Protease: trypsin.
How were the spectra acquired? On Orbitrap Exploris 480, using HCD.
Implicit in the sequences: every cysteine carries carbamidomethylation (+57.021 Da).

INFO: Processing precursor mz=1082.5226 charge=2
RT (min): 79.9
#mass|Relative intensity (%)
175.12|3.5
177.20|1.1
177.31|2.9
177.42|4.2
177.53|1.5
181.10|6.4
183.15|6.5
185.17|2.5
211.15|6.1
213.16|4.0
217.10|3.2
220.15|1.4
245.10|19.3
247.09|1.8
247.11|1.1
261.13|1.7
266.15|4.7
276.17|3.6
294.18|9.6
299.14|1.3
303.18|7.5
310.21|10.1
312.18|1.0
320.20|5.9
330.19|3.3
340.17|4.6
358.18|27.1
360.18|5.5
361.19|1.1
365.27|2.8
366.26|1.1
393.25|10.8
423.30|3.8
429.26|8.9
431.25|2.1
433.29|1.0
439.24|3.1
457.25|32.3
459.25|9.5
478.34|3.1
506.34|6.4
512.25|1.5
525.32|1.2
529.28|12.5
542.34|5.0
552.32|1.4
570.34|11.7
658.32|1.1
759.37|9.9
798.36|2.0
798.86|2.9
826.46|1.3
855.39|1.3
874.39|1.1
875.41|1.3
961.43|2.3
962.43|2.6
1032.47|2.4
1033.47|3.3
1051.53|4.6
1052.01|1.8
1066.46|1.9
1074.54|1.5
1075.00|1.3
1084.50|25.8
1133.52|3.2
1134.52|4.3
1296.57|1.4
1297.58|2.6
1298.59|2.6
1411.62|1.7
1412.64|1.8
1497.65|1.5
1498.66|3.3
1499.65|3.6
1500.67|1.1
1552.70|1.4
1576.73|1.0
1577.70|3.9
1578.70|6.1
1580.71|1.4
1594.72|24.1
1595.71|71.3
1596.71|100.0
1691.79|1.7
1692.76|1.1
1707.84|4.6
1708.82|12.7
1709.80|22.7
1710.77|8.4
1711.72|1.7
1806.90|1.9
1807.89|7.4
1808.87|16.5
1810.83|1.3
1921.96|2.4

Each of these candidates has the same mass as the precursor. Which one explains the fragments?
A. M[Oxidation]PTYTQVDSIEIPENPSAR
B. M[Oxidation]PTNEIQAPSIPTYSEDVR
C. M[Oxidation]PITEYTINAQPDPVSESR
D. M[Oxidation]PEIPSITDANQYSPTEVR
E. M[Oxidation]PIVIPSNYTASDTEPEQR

E. Matched ions (b and y): 2 for A, 2 for B, 4 for C, 2 for D and 16 for E.

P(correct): 99%
Peak labels: b4 at 457.25, b3 at 358.18, y14 at 1594.72, b2 at 245.10, y4 at 529.28, b5 at 570.34, b4-CH4SO at 393.25, int(PIV) at 310.21, y6 at 759.37, b3-CH4SO at 294.18, a4 at 429.26, y2 at 303.18, b2-CH4SO at 181.10, b5-CH4SO at 506.34, a5 at 542.34, b3-H2O at 340.17, y10+i at 1134.52, int(PIVI) at 423.30, y1 at 175.12, a3 at 330.19, a2 at 217.10, y10 at 1133.52, b4-H2O at 439.24, y8+i at 962.43, y9 at 1032.47, y8 at 961.43, y13 at 1497.65, y4-NH3 at 512.25, b5-H2O at 552.32, y11 at 1296.57, int(PSN) at 299.14, y5 at 658.32, y7 at 874.39